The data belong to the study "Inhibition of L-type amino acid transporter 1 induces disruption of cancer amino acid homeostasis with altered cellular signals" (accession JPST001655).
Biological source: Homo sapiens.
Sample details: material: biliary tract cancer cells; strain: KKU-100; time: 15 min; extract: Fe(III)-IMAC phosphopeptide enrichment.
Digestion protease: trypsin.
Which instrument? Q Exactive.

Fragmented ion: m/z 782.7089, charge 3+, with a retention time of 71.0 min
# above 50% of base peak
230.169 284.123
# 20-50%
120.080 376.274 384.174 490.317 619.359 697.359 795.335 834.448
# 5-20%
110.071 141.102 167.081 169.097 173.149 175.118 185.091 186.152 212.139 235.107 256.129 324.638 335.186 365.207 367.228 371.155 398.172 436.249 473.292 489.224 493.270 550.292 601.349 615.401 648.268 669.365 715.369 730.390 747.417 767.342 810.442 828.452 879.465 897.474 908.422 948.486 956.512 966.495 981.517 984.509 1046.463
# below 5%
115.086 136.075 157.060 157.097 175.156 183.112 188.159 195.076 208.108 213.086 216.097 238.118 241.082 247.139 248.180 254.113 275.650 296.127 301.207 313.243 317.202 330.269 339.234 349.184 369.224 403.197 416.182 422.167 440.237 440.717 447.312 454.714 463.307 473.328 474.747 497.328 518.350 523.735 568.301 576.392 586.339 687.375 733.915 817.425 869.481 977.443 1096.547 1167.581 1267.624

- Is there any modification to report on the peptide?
  Yes, a TMT 6/10/11-plex tag on the N-terminus, phosphorylation on S2 and a TMT 6/10/11-plex tag on K17.

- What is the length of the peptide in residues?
  The peptide is 17 residues long.

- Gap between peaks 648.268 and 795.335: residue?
  The observed gap, 147.067, agrees with the residue mass of phenylalanine (F), 147.068.

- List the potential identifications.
  [TMT6plex]-HS[Phospho]GGFLSSPADFSQENK[TMT6plex]
How sure: almost certain

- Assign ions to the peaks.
  110.07,Imm-H
120.08,Imm-F
141.10,int(PA-CO)
157.10,int(SP-CO)
167.08,int(SP-H2O)
169.10,int(PA)
185.09,int(SP)
216.10,int(SQ)
230.17,cleaved tag
235.11,int(FS)
238.12,int(SPA-H2O)
247.14,b3-H3PO4++
256.13,int(SPA)
275.65,b4-H3PO4++
284.12,int(PAD)
296.13,b3++
324.64,b4++
339.23,a1+
349.18,b5-H3PO4++
365.21,y4-H2O++
367.23,b1+
371.16,int(SPAD)
376.27,y1+
398.17,b5++
436.25,b2-H3PO4+
454.71,b6++
473.29,y2-NH3+
489.22,b7-H2O++
490.32,y2+
493.27,b3-H3PO4+
550.29,b4-H3PO4+
601.35,y3-H2O+
619.36,y3+
648.27,b4+
697.36,b5-H3PO4+
730.39,y4-NH3+
747.42,y4+
767.34,a5+
795.34,b5+
810.44,b6-H3PO4+
817.43,y5-NH3+
834.45,y5+
897.47,b7-H3PO4+
908.42,b6+
977.44,b7-H2O+
981.52,y6+
984.51,b8-H3PO4+
1096.55,y7+
1167.58,y8+
1267.62,b11-H3PO4+

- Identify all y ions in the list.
  y1, y2, y3, y4, y5, y6, y7 and y8.

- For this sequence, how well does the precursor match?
  The mass error is -2.0 ppm, as the calculated m/z is 782.7104.

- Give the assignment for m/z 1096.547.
  Assignment for m/z 1096.547: y7+, i.e. the last 7 residues (DFSQENK), charge 1+.